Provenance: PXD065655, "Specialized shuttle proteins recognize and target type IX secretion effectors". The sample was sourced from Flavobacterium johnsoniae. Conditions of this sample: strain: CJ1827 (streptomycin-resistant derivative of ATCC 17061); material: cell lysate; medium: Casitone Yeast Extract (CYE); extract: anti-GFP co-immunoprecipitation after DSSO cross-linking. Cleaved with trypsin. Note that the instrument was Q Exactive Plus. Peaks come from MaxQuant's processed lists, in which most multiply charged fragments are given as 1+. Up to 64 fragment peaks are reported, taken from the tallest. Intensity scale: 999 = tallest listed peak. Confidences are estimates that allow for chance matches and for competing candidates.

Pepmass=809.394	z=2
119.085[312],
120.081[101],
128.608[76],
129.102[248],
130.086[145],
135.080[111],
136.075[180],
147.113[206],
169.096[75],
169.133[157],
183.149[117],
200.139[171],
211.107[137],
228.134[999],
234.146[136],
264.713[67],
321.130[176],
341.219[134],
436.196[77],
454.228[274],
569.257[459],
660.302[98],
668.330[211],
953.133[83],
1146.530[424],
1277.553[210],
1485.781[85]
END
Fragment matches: 129.102 -> y1-H2O, 130.086 -> y1-NH3, 136.075 -> immonium Y, 147.113 -> y1, 200.139 -> a2, 211.107 -> b2-NH3, 228.134 -> b2, 234.146 -> y2, 341.219 -> b3, 454.228 -> y4, 569.257 -> y5, 668.330 -> y6, 1146.530 -> y10, 1277.553 -> y11
Best hit: INIMSYDLVN(+0.98)GYSK
Confidence: secure, 99%
Other contenders: none
Modified residues: deamidation on N10
Molecular formula: C72H112N16O24S
Calculated monoisotopic mass: 1616.7756 Da
From protein: chitinase (SAMN05444388_102313, A0A1M5IZ07)
Residues whose order the peaks leave open: I1-N2, S5-L8, G11-Y12